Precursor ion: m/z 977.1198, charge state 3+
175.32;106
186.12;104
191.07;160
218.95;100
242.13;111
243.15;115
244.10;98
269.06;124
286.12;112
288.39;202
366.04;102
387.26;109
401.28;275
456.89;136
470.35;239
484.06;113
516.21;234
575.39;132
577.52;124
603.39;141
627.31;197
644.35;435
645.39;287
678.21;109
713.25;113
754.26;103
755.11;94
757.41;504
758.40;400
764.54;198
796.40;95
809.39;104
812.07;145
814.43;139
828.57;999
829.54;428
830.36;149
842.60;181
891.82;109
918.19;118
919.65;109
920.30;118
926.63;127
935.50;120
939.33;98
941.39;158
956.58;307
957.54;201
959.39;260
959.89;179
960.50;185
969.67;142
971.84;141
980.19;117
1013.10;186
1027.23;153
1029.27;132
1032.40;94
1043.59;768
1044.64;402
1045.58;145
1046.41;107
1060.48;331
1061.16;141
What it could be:
1) SMDNENMHTPDIGGQGTTSQAIQDIIR [very strong]
Mods: none
Formula: C118H193N37O46S2
Calculated mass: 2928.3342 Da
Error: +1.2 ppm
Explained intensity: 46%
Bonds covered: 13 of 26
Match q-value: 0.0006
Source protein: Isocitrate dehydrogenase [NAD] subunit gamma 1, mitochondrial (Idh3g, P70404)
Residues: 355-381
Protein's organism: Mus musculus
Neutral mass: 2928.338 Da
Peaks accounted for:
175.32;106 y1
186.12;104 unassigned
191.07;160 a2
218.95;100 b2
242.13;111 unassigned
243.15;115 unassigned
244.10;98 unassigned
269.06;124 unassigned
286.12;112 unassigned
288.39;202 y2
366.04;102 unassigned
387.26;109 unassigned
401.28;275 y3
456.89;136 unassigned
470.35;239 unassigned
484.06;113 unassigned
516.21;234 y4
575.39;132 unassigned
577.52;124 unassigned
603.39;141 unassigned
627.31;197 y5-NH3
644.35;435 y5
645.39;287 unassigned
678.21;109 unassigned
713.25;113 unassigned
754.26;103 unassigned
755.11;94 unassigned
757.41;504 y6
758.40;400 unassigned
764.54;198 unassigned
796.40;95 unassigned
809.39;104 unassigned
812.07;145 unassigned
814.43;139 b15²⁺
828.57;999 y7
829.54;428 unassigned
830.36;149 unassigned
842.60;181 unassigned
891.82;109 unassigned
918.19;118 unassigned
919.65;109 unassigned
920.30;118 unassigned
926.63;127 unassigned
935.50;120 unassigned
939.33;98 unassigned
941.39;158 b8-H2O
956.58;307 y8
957.54;201 y8+i
959.39;260 b8
959.89;179 unassigned
960.50;185 unassigned
969.67;142 unassigned
971.84;141 unassigned
980.19;117 unassigned
1013.10;186 unassigned
1027.23;153 unassigned
1029.27;132 unassigned
1032.40;94 unassigned
1043.59;768 y9
1044.64;402 y9+i
1045.58;145 unassigned
1046.41;107 unassigned
1060.48;331 b9
1061.16;141 unassigned

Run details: Organism of origin: Mus musculus. Conditions of this sample: material: oncogene-expressing (E1A, HRas G12V) mouse embryonic fibroblasts; genotype: Rnf144b knockdown (shRNA); medium: DMEM with 10% FBS. The digesting enzyme was trypsin. Setup: Orbitrap Eclipse, HCD. Fragments were measured at unit resolution, so match them within 0.5 m/z.